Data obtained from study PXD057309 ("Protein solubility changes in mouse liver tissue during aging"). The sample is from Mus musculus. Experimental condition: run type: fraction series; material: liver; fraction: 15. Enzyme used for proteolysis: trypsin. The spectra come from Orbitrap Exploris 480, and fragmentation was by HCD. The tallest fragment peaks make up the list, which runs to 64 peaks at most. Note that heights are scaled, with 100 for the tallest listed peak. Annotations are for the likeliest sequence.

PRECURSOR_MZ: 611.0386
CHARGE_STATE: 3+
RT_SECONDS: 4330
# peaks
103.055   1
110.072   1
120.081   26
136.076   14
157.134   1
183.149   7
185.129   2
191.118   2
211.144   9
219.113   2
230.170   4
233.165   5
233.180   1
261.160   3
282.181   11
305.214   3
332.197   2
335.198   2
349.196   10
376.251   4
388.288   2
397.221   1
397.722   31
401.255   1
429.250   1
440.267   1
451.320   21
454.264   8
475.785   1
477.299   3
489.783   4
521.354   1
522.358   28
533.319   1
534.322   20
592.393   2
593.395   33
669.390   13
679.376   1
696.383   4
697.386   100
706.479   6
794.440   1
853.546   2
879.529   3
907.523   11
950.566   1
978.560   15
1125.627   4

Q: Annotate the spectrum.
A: [(451.320, "y1"), (522.358, "y2"), (593.395, "y3"), (706.479, "y4"), (853.546, "y5"), (376.251, "b1"), (477.299, "b2"), (534.322, "b3"), (697.386, "b4"), (794.440, "b5"), (907.523, "b6"), (978.560, "b7"), (1125.627, "b8"), (669.390, "y10-17^2+"), (679.376, "b4-18"), (879.529, "a6"), (950.566, "a7"), (157.134, "int. LA-28"), (183.149, "int. PL-28"), (185.129, "int. LA"), (191.118, "int. AF-28"), (211.144, "int. PL"), (219.113, "int. AF"), (233.165, "int. FI-28"), (261.160, "int. FI"), (282.181, "int. PLA"), (332.197, "int. LAF"), (429.250, "int. PLAF"), (120.081, "F immonium"), (136.076, "Y immonium"), (305.214, "whole tag")]

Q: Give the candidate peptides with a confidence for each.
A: [TMTpro]-ATGYPLAFIAAK[TMTpro]
Chance of being right: 0.99

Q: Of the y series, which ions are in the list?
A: y1, y2, y3, y4 and y5.

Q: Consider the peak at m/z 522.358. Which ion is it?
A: The signal at m/z 522.358 corresponds to y2, namely the last 2 residues (AK), charge 1+.

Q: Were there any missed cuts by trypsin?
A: The peptide contains none.

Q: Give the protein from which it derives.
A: Carbamoyl-phosphate synthase [ammonia], mitochondrial (Cps1, Q8C196), residues 729 to 740.